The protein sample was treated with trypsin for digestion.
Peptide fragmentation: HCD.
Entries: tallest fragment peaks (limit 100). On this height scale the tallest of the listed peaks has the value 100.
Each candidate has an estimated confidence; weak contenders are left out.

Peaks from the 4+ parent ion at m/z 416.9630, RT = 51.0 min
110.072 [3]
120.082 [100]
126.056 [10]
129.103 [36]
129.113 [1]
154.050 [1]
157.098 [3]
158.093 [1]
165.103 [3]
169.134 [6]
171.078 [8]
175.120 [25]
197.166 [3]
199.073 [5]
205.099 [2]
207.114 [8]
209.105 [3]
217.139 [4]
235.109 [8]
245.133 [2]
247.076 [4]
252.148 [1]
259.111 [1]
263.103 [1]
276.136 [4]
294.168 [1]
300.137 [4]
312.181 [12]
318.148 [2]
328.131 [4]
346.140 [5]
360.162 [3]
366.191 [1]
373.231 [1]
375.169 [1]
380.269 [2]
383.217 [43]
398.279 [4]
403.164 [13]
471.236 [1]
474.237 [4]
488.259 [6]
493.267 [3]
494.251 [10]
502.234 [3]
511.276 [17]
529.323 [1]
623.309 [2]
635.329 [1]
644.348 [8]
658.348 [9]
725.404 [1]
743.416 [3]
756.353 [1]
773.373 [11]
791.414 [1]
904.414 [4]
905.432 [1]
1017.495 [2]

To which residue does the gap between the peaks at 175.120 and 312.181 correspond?
With a residue mass of 137.059, histidine (H) matches the gap of 137.061.

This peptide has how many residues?
It has 14 residues.

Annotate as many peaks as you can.
175.120 = y1 +R; 312.181 = y2 +H; 383.217 = y3 +A; 511.276 = y4 +Q; 658.348 = y5 +F; 773.373 = y6 +D; 904.414 = y7 +M; 1017.495 = y8 +L; 158.093 = y1-NH3; 294.168 = y2-H2O; 366.191 = y3-NH3; 493.267 = y4-H2O; 494.251 = y4-NH3; 756.353 = y6-NH3; 199.073 = b2-H2O; 346.140 = b3-H2O; 403.164 = b4-H2O; 502.234 = b5-H2O; 743.416 = b7-H2O; 129.103 = internal-GV-CO; 157.098 = internal-GV; 205.099 = internal-FG; 207.114 = internal-SF-CO; 209.105 = internal-AH; 217.139 = internal-LM-CO; 235.109 = internal-SF; 245.133 = internal-LM; 247.076 = internal-MD; 263.103 = internal-DF; 276.136 = internal-FQ; 360.162 = internal-LMD; 373.231 = internal-KLM; 398.279 = internal-GVKL; 488.259 = internal-KLMD; 110.072 = Imm-H; 120.082 = Imm-F; 129.113 = Imm-R

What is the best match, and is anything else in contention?
ESFGVKLMDFQAHR [99%]

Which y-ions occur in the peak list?
y1, y2, y3, y4, y5, y6, y7 and y8.

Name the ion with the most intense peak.
Ion Imm-F is the peak at m/z 120.082: the immonium ion of phenylalanine.

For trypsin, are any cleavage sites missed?
Missed cleavage count: 1; located after K6.